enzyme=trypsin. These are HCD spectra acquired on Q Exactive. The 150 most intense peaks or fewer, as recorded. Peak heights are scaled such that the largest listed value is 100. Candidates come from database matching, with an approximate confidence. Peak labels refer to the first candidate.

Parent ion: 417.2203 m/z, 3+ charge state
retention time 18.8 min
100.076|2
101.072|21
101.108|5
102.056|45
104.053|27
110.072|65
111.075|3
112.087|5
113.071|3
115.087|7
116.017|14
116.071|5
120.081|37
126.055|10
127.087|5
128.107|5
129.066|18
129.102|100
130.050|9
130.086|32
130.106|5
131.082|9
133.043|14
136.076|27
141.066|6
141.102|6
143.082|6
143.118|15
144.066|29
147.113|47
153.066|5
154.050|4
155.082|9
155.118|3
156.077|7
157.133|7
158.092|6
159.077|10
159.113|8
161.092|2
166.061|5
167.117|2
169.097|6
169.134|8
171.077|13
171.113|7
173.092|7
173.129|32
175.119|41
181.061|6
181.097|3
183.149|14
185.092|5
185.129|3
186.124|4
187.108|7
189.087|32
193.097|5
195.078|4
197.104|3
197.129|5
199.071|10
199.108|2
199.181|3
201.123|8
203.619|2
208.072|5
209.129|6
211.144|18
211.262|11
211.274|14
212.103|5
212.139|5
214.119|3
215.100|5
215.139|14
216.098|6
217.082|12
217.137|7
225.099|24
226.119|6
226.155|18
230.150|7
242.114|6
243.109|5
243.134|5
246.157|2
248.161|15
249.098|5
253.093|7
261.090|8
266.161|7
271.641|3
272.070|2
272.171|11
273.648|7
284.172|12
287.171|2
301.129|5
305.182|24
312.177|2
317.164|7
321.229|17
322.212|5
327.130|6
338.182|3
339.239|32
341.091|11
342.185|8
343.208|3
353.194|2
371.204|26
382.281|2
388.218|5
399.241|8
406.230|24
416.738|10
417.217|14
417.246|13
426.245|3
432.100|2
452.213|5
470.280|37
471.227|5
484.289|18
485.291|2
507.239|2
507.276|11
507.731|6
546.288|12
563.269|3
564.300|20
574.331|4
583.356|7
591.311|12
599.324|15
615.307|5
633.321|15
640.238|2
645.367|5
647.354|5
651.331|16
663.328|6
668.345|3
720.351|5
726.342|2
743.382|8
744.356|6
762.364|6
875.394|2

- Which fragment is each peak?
    147.113 y1
  248.161 y2
  305.182 y3
  406.230 y4
  203.619 y4^2+
  507.276 y5
  564.300 y6
  651.331 y7
  226.155 b2
  339.239 b3
  470.280 b4
  599.324 b5
  743.382 b7
  129.102 y1-H2O
  130.086 y1-NH3
  230.150 y2-H2O
  116.071 y2-NH3^2+
  287.171 y3-H2O
  388.218 y4-H2O
  546.288 y6-H2O
  273.648 y6-H2O^2+
  633.321 y7-H2O
  317.164 y7-H2O^2+
  762.364 y8-H2O
  209.129 b2-NH3
  321.229 b3-H2O
  322.212 b3-NH3
  668.345 b6-H2O
  101.108 a1
  417.217 precursor^3+
  342.185 int(PLM)
  471.227 int(PLME)
  102.056 immonium E
  104.053 immonium M
  130.106 y1-H2O M+1

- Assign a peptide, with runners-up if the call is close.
  1. KPLMESGTTGTK (confidence 99%)

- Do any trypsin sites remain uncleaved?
  No missed sites.